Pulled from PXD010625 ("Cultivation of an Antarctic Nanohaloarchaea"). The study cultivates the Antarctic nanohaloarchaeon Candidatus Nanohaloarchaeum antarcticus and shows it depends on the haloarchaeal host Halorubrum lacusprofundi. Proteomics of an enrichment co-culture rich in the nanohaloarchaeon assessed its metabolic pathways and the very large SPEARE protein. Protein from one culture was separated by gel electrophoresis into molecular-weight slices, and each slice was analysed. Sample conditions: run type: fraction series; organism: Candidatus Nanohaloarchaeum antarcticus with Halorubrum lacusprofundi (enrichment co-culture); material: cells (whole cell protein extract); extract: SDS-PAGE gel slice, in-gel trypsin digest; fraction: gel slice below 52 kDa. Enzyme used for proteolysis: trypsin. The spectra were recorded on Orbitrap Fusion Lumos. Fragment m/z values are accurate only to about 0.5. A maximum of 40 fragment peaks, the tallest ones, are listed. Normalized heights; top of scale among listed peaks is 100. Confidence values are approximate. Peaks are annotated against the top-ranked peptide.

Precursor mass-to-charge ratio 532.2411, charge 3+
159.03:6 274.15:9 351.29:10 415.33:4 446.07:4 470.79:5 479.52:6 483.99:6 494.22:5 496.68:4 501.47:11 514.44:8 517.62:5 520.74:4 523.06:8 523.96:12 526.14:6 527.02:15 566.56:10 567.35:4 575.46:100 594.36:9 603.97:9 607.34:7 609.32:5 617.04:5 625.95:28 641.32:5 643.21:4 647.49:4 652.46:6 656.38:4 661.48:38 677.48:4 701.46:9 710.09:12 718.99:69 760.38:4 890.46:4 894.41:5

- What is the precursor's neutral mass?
  Neutral mass = 3 × (m/z − 1.00728) = 1593.701 Da.

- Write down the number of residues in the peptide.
  Its length is 15 residues.

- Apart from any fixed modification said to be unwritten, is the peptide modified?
  Negative.

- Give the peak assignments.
  575.46 (y10(2+)) | 718.99 (y13(2+)) | 661.48 (y12(2+)) | 625.95 (y11(2+)) | 527.02 (y9(2+)) | 566.56 (y10-H2O(2+) or y10-NH3(2+)) | 274.15 (b3) | 159.03 (b2) | 494.22 (y3) | 609.32 (y4) | 446.07 (b5)

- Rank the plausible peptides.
  SADATPSGPSDDRYR (99%)

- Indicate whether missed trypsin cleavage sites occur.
  1 found, after R13.

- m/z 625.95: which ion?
  m/z 625.95 corresponds to y11(2+), i.e. the last 11 residues (TPSGPSDDRYR), charge 2+.